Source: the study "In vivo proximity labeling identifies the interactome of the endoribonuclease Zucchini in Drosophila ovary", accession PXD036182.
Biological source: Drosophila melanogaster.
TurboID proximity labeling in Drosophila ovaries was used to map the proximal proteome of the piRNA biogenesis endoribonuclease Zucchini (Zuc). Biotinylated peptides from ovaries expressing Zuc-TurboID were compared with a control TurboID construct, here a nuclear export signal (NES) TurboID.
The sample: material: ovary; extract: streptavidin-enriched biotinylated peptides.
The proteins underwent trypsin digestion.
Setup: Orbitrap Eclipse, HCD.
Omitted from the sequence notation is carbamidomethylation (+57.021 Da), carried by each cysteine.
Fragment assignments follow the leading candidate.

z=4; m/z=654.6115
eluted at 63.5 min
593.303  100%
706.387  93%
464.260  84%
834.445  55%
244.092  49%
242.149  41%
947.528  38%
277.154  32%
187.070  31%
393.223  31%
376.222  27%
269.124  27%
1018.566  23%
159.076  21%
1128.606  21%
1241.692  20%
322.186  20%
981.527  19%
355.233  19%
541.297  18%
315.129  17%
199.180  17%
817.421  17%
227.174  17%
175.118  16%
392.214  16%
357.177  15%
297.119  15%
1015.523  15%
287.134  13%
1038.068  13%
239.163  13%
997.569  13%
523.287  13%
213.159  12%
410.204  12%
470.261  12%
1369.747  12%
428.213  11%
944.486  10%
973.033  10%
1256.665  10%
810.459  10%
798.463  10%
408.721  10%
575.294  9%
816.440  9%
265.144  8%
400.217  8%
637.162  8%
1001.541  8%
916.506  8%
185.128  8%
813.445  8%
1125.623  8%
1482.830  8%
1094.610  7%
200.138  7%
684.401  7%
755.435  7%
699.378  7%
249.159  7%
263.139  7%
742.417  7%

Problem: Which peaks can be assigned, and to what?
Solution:
mz,ion
159.08,a2
175.12,y1
185.13,internal AL
187.07,b2
199.18,internal LL-CO
200.14,internal AK
227.17,internal LL
242.15,internal LQ
244.09,b3
287.13,a4
297.12,b4-H2O
315.13,b4
322.19,y2
355.23,internal LQL
357.18,internal ENI
393.22,y3
400.22,a5
408.72,y7-H2O 2+
410.20,b5-H2O
428.21,b5
464.26,y4
523.29,b6-H2O
541.30,b6
575.29,y5-H2O
593.30,y5
706.39,y6
810.46,y22 3+
816.44,y7-H2O
817.42,y7-NH3
834.45,y7
947.53,y8
981.53,y17 2+
1001.54,y9-NH3
1018.57,y9
1038.07,y18 2+
1094.61,y19 2+
1241.69,b12

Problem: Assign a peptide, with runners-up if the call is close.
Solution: ADGALLLMEAKKENIALQLEAAFR
Certainty: 99%

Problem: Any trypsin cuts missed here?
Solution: 2 left uncut: after K11 and K12.

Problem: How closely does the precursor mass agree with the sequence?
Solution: Calc. m/z 654.6111, error +0.6 ppm.